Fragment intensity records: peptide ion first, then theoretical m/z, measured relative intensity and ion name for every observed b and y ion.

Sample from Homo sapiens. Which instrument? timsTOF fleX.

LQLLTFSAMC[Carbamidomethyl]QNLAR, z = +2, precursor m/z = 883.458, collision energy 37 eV
355.234 100 b3
359.240 27 y3
468.318 10 b4
569.366 55 b5
601.342 52 y5
716.434 55 b6
761.372 47 y6
803.466 37 b7
892.413 49 y7
963.450 48 y8
1050.482 45 y9
1298.598 49 y11
1411.682 20 y12

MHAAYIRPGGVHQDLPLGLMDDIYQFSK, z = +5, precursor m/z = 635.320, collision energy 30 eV
269.107 52 b2
340.144 100 b3
381.213 21 y3
509.272 68 y4
672.335 37 y5
785.419 42 y6
823.915 41 b15++
900.446 65 y7
957.494 50 b18++
997.504 66 b9
1014.036 71 b19++
1015.473 40 y8
1146.514 24 y9

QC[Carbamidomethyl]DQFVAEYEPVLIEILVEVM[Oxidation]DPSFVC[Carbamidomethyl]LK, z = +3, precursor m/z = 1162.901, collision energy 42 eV
404.123 38 b3
420.228 80 y3
519.296 51 y4
666.364 50 y5
670.815 80 y11++
679.250 21 b5
753.396 42 y6
776.891 50 y13++
778.319 19 b6
849.356 47 b7
850.449 100 y7
897.954 47 y15++
965.476 38 y8
978.399 42 b8
1109.099 46 y19++
1112.511 8 y9
1141.462 67 b9
1173.620 43 y20++
1211.580 29 y10
1270.505 39 b10
1340.622 50 y11
1439.691 60 y12
1466.626 8 b12
1552.775 42 y13
1692.794 35 b14